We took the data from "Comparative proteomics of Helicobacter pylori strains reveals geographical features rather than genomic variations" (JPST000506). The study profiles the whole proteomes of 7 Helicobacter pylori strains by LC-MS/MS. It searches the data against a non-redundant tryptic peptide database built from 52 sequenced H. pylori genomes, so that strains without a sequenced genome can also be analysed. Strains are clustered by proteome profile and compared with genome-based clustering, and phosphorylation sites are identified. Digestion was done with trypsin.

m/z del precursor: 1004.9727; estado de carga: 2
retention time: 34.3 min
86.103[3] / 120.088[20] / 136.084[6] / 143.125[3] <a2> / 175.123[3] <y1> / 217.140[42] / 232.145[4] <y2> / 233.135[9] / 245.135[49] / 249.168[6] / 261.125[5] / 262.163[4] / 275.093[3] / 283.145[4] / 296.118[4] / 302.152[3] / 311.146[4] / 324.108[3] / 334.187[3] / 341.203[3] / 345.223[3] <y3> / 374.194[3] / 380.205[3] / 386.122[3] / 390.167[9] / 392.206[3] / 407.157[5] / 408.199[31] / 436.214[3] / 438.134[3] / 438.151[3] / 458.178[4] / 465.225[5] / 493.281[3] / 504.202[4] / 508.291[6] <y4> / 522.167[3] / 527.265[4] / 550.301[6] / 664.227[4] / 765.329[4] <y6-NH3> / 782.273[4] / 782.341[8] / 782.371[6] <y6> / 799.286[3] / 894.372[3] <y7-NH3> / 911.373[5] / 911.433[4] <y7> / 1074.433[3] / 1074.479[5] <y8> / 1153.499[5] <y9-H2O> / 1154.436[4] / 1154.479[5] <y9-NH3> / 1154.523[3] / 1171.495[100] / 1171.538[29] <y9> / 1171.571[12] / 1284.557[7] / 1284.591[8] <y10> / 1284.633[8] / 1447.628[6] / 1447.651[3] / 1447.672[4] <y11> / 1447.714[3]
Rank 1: GLFPFYIPYENC[+57.0215]YLGR (99%)
Formula: C97H133N21O24S | Calculated monoisotopic mass: 2007.9553 Da | Precursor mass error: -12.2 ppm | Matched intensity: 17% | Cleavages seen: 10 of 15 | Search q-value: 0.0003 | Order taken from the database: G1-F5, N11-C12